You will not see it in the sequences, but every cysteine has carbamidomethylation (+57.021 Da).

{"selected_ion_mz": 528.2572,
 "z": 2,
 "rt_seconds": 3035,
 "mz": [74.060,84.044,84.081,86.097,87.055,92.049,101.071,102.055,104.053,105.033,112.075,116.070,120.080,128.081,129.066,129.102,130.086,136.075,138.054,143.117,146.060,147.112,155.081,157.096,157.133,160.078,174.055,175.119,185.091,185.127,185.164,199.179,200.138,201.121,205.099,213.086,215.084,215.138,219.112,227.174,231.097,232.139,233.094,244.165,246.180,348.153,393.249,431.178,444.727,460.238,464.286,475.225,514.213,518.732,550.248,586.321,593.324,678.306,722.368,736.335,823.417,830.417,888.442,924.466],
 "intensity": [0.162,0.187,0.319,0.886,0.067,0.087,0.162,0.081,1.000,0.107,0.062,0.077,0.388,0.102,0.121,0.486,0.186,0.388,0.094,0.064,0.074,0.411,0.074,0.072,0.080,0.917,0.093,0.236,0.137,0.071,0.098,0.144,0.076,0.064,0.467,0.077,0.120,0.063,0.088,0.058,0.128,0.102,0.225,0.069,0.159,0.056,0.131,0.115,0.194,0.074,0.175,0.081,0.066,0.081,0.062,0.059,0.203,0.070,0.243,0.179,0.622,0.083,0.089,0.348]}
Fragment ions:
74.060 Imm-T
84.044 Imm-E-H2O
84.081 Imm-K-NH3
102.055 Imm-E
104.053 Imm-M
120.080 Imm-F
129.102 y1-H2O+
130.086 y1-NH3+
147.112 y1+
205.099 a2+
215.084 b2-H2O+
233.094 b2+
246.180 y2+
348.153 EAF internal
393.249 y3+
431.178 TEEA internal
464.286 y4+
593.324 y5+
722.368 y6+
823.417 y7+
924.466 y8+
Candidate peptides:
1. MTTEEAFVK (confidence 0.99)
Theoretical neutral mass: 1054.5005 Da; Precursor error: -0.6 ppm; Share of listed intensity explained: 50%; Cleavages seen: 8 of 8; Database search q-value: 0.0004; Order taken from the database: none

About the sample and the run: Seawater sequentially filtered (10, 3, 0.2 µm); 0.2 µm filter proteins extracted, TCA precipitated, SDS-PAGE separated into 20 gel slices, in-gel trypsin digestion; label-free LC-MS/MS on Q Exactive. Sample details: organism: bacterioplankton community (unclassified bacteria); material: seawater, 0.2-3 µm filter fraction (free-living bacteria); setting: coastal North Sea, 1 m depth, spring phytoplankton bloom; time: sampling day 7; time of day: 9 pm (late); fraction: gel slice 19. Enzyme: trypsin. Acquired on Q Exactive with HCD.